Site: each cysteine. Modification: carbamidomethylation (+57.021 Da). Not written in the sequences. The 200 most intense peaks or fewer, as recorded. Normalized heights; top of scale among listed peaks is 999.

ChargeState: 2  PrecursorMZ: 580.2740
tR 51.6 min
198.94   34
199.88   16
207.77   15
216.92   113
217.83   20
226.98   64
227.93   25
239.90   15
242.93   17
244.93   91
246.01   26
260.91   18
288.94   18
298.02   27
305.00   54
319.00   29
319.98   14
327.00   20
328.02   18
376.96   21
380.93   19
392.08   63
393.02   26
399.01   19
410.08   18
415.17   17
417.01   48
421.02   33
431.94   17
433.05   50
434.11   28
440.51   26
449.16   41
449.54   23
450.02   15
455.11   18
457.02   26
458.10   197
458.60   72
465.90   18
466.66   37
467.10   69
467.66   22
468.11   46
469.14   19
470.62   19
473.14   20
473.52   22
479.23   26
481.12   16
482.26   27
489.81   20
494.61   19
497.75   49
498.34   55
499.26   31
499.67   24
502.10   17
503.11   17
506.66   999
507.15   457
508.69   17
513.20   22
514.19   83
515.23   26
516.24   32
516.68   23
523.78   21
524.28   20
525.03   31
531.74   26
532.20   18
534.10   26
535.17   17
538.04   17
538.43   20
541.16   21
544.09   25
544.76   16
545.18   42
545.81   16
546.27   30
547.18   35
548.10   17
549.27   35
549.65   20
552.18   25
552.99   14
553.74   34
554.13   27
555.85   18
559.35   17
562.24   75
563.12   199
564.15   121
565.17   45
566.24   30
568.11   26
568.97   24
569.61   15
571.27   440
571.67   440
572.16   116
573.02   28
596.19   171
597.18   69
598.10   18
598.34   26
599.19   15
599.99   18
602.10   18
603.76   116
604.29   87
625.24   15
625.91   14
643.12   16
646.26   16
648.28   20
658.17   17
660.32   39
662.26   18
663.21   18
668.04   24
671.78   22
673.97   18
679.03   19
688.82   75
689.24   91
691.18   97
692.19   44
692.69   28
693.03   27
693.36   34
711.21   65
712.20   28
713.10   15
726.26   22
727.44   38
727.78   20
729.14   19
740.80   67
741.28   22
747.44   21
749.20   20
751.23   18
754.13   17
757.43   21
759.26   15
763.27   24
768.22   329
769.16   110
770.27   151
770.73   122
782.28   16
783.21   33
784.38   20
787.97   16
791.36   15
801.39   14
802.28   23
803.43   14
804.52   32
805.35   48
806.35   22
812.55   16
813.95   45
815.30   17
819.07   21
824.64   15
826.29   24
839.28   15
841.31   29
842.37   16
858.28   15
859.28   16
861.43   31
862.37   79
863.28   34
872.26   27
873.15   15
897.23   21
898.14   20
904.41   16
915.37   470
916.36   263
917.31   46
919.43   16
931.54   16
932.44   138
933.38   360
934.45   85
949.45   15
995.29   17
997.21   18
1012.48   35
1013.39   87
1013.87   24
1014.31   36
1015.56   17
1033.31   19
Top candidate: FPFGDYGTQK
Reliability: 0.99
Mods: none
Formula: C55H74N12O16
Calculated monoisotopic mass: 1158.5346 Da
Matched intensity: 35%
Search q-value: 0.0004
Precursor neutral mass: 1158.533 Da
Order taken from the database: Y6-Q9
Peak identities:
596.19 y5
711.21 y6
768.22 y7
915.37 y8
458.10 y8²⁺
1012.48 y9
506.66 y9²⁺
244.93 b2
392.08 b3
449.16 b4
1013.39 b9
226.98 b2-H2O
216.92 a2
571.27 precursor-H2O²⁺
597.18 y5 isotope
712.20 y6 isotope
769.16 y7 isotope
916.36 y8 isotope

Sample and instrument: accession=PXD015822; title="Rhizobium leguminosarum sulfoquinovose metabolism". Sample source (organism): Rhizobium cf. leguminosarum. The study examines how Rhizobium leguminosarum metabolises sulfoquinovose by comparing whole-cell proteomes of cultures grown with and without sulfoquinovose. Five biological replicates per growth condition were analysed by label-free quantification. Protease: trypsin. Note that the data were acquired on LTQ Orbitrap Elite with CID fragmentation. Low-resolution MS/MS; allow 0.5 m/z on fragment masses.